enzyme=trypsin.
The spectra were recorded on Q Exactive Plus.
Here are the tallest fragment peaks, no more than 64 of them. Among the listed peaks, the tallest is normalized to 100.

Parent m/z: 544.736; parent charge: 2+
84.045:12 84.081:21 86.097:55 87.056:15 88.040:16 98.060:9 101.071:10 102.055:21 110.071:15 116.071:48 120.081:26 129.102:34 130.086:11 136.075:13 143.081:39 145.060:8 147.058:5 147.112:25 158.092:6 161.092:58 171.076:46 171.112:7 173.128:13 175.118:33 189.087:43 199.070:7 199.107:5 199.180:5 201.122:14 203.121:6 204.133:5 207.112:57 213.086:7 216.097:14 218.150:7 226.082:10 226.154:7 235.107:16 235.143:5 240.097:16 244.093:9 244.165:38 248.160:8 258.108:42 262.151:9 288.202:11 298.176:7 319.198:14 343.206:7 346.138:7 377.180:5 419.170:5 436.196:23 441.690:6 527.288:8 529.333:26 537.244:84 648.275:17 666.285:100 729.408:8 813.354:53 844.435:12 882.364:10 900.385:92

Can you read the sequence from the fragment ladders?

The precursor m/z of 544.736 at charge 2+ translates to a neutral mass of 1087.457 Da.

y series read C-terminus first; origin at water plus a proton (19.018):
y1 175.118: +156.100 = R
y2 262.151: +87.033 = S
y? 436.196: +174.045 = a mass that would fit S + S
y? 537.244: +101.048 = T
y? 666.285: +129.041 = E
y? 813.354: +147.069 = F
y? 900.385: +87.031 = S
MH+ - last y ion: 188.08 = a gap, perhaps G + M, or S + T

Putting the steps together: [188.08]SFET[174.045]SR. This is not a full sequence.

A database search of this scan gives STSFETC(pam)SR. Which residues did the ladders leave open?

188.08 Da is ST, whose residues add up to 188.080.
174.045 Da is C(pam), whose residues add up to 174.046.
The whole peptide comes to 1087.460 Da, against 1087.457 measured.

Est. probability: 90%
Peak identities: 666.285 [y_5], 900.385 [y_7], 537.244 [y_4], 161.092 [a_2], 207.112 [int(SF-CO)], 813.354 [y_6], 171.076 [b_2-H2O], 189.087 [b_2], 258.108 [b_3-H2O], 175.118 [y_1], 120.081 [imm(F)], 436.196 [y_3], 102.055 [imm(E)], 648.275 [y_5-H2O], 235.107 [int(SF)], 84.045 [imm(E-H2O)], 262.151 [y_2], 158.092 [y_1-NH3], 441.690 [y_7-H2O²⁺], 419.170 [y_3-NH3]